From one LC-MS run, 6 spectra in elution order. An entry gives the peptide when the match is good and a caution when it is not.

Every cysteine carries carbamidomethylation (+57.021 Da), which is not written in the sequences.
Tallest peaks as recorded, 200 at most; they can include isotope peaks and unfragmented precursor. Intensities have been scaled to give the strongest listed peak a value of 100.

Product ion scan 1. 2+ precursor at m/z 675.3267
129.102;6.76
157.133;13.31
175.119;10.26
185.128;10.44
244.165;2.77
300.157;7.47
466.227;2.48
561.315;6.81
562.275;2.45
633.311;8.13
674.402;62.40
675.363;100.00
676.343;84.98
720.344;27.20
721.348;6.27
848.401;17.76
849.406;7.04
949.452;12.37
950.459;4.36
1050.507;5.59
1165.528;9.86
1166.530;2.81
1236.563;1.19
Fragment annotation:
| m/z | ion |
|---|---|
| 157.133 | a2 |
| 175.119 | y1 |
| 185.128 | b2 |
| 300.157 | b3 |
| 466.227 | y8-H2O++ |
| 562.275 | y4 |
| 633.311 | y5 |
| 720.344 | y6 |
| 721.348 | y6 isotope |
| 848.401 | y7 |
| 849.406 | y7 isotope |
| 949.452 | y8 |
| 950.459 | y8 isotope |
| 1050.507 | y9 |
| 1165.528 | y10 |
| 1166.530 | y10 isotope |
| 1236.563 | y11 |
Candidate sequences: {"LADTTQSACNIR": "99%"}
PTMs: only the fixed ones | Chemical formula: C53H92N18O21S | Precursor error: -1.2 ppm | Protein match: Site-specific recombinase, phage integrase family (PP_1962, Q88LH0) | Position in protein: 42-53

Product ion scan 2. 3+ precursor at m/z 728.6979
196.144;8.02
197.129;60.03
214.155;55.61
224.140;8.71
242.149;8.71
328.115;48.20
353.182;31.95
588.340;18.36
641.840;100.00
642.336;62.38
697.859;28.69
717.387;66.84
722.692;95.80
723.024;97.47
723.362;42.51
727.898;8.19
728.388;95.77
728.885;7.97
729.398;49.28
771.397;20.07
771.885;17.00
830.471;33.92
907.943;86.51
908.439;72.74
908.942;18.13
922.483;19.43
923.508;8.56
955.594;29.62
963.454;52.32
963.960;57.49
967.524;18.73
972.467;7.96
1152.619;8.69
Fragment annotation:
| m/z | ion |
|---|---|
| 214.155 | a2 |
| 224.140 | b2-H2O |
| 242.149 | b2 |
| 353.182 | b3-NH3 |
| 588.340 | y5 |
| 697.859 | y12++ |
| 717.387 | y6 |
| 722.692 | precursor-H2O+++ |
| 723.024 | precursor-H2O+++ isotope |
| 723.362 | precursor-H2O+++ 2nd isotope |
| 771.397 | y13++ |
| 830.471 | y7 |
| 907.943 | y16++ |
| 908.439 | y16++ isotope |
| 908.942 | y16++ 2nd isotope |
| 963.454 | y17-NH3++ |
| 963.960 | y17-NH3++ isotope |
| 967.524 | y8 |
| 1152.619 | y10 |
Candidate sequences: {"QLQGSEFNQGQHIEALTQR": "50%", "QLQGSEFNQGQHLEALTQR": "50%"}

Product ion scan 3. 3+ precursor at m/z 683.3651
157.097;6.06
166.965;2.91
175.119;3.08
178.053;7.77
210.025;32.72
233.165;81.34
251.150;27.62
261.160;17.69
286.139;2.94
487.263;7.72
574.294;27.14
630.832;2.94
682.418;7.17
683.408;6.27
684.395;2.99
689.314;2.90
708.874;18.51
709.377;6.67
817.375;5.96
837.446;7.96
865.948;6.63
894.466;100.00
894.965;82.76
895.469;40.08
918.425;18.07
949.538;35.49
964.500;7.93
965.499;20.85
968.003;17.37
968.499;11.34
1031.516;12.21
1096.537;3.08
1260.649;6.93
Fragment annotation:
| m/z | ion |
|---|---|
| 157.097 | internal GV |
| 175.119 | y1 |
| 233.165 | a2 |
| 261.160 | b2 |
| 487.263 | y5 |
| 574.294 | y6 |
| 630.832 | y12++ |
| 689.314 | y7 |
| 708.874 | y14++ |
| 709.377 | y14++ isotope |
| 817.375 | y8 |
| 837.446 | y17++ |
| 865.948 | y18++ |
| 894.466 | y19++ |
| 894.965 | y19++ isotope |
| 895.469 | y19++ 2nd isotope |
| 918.425 | y9 |
| 968.003 | y20++ |
| 968.499 | y20++ isotope |
| 1031.516 | y10 |
| 1260.649 | y12 |
Candidate sequences: {"LFGGGSLGVTKLTQDSPGASR": "99%"}
PTMs: none | Chemical formula: C88H146N26O30 | Precursor error: +1.8 ppm | Protein match: Outer membrane protein H1 (oprH, Q88NM2) | Position in protein: 115-135

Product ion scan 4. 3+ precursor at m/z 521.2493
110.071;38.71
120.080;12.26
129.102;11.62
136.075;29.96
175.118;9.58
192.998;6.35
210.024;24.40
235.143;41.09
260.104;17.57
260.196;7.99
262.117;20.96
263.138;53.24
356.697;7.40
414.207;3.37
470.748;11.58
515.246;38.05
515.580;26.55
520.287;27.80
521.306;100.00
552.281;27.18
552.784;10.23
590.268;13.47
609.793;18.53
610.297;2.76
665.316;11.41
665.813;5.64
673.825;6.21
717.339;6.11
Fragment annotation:
| m/z | ion |
|---|---|
| 120.080 | imm. F |
| 136.075 | imm. Y |
| 175.118 | y1 |
| 356.697 | y5++ |
| 414.207 | y6++ |
| 470.748 | y7++ |
| 515.246 | precursor-H2O+++ |
| 515.580 | precursor-H2O+++ isotope |
| 552.281 | y8++ |
| 552.784 | y8++ isotope |
| 609.793 | y9++ |
| 610.297 | y9++ isotope |
| 665.316 | y10-NH3++ |
| 665.813 | y10-NH3++ isotope |
| 673.825 | y10++ |
| 717.339 | y11++ |
Candidate sequences: {"QSQDYIDRYFAR": "99%"}
PTMs: none | Chemical formula: C69H100N20O22 | Precursor error: -3.9 ppm | Protein match: DNA polymerase I (polA, Q88RK6) | Position in protein: 770-781

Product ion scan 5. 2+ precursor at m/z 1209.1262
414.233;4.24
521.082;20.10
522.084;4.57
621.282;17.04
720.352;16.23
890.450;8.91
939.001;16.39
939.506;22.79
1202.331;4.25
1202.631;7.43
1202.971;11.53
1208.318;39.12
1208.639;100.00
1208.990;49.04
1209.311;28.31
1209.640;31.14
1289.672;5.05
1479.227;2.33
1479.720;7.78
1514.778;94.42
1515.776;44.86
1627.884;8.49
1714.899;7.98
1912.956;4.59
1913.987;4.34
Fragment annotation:
| m/z | ion |
|---|---|
| 621.282 | y7 |
| 720.352 | y8 |
| 890.450 | y10 |
| 1289.672 | y14 |
| 1514.778 | y16 |
| 1515.776 | y16 isotope |
| 1627.884 | y17 |
| 1714.899 | y18 |
Candidate sequences: {"AVDGVNFSLPQGQTLGIVGESGSGK": "90%"}
PTMs: none | Chemical formula: C104H169N29O37 | Precursor error: +6.0 ppm | Protein match: ABC-type dipeptide transporter (yejF, Q88FE7) | Position in protein: 301-325

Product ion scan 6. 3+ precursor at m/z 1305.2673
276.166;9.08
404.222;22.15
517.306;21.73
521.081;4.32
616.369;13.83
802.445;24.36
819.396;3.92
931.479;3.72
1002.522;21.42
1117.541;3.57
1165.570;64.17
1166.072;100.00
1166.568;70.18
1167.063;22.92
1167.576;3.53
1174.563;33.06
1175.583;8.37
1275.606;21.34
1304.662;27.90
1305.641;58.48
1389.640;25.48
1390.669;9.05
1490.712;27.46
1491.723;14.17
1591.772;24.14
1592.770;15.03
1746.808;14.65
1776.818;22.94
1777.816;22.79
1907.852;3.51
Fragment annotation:
| m/z | ion |
|---|---|
| 276.166 | y2 |
| 404.222 | y3 |
| 517.306 | y4 |
| 616.369 | y5 |
| 802.445 | y7 |
| 931.479 | y8 |
| 1002.522 | y9 |
| 1117.541 | y10 |
| 1174.563 | y11 |
| 1275.606 | y12 |
| 1389.640 | y13 |
| 1490.712 | y14 |
| 1491.723 | y14 isotope |
| 1591.772 | y15 |
| 1592.770 | y15 isotope |
| 1746.808 | b15 |
| 1776.818 | y17 |
| 1777.816 | y17 isotope |
| 1907.852 | y18 |
Candidate sequences: {"FSQYLLDSDKGYETVMQMGQTTNTGDAEGEVLQTR picked at isotope +1": "90%"}
PTMs: none | Chemical formula: C165H258N44O62S2

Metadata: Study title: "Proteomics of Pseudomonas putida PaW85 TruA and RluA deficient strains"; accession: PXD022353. Taxon: Pseudomonas putida KT2440. Experimental condition: strain: PaW85 (KT2440 isogenic); material: whole cells; genotype: wild type; medium: M9 glucose + casamino acids; time: mid-log phase. Proteins were subjected to digestion with trypsin. Data acquired on LTQ Orbitrap XL.